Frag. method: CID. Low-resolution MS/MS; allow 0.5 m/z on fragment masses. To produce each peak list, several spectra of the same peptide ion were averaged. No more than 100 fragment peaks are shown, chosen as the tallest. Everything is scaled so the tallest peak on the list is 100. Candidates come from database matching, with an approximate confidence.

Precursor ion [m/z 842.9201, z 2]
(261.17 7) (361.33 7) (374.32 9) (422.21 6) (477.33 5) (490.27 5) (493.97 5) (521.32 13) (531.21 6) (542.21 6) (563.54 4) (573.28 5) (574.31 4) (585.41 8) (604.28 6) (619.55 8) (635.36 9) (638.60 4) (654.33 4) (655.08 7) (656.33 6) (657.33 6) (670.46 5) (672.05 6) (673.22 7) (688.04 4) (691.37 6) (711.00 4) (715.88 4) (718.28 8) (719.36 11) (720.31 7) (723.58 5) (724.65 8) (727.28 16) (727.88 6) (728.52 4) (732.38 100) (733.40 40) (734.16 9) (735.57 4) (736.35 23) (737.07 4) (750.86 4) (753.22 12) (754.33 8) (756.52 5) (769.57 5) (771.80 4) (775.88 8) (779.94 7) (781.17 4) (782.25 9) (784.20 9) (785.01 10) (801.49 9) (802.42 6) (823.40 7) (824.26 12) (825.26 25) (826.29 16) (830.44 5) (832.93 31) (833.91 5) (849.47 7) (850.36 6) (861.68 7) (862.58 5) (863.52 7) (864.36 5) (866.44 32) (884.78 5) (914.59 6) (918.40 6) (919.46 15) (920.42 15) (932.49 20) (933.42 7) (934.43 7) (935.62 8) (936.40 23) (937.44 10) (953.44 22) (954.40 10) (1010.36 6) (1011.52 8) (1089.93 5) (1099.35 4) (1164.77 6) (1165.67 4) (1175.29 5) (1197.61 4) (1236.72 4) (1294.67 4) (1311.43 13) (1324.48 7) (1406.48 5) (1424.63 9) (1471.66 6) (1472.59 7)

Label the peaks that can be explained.
261.17 y2, 374.32 y3, 521.32 y4, 635.36 y5, 732.38 y6, 932.49 y8, 1471.66 y12, 361.33 b3, 753.22 b6, 866.44 b7, 953.44 b8, 1424.63 b12, 801.49 y7-H2O, 914.59 y8-H2O, 573.28 b5-NH3, 849.47 b7-NH3, 936.40 b8-NH3, 1294.67 b11-NH3, 736.35 b6-NH3 or y12^2, 733.40 y6 iso1, 754.33 b6 iso1, 933.42 y8 iso1, 937.44 b8-NH3 iso1, 954.40 b8 iso1, 1472.59 y12 iso1

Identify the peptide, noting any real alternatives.
NVFDNYLSPNFINK
Estimated probability: 99%
Lower-ranked matches: none

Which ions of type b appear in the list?
b3, b6, b7, b8 and b12.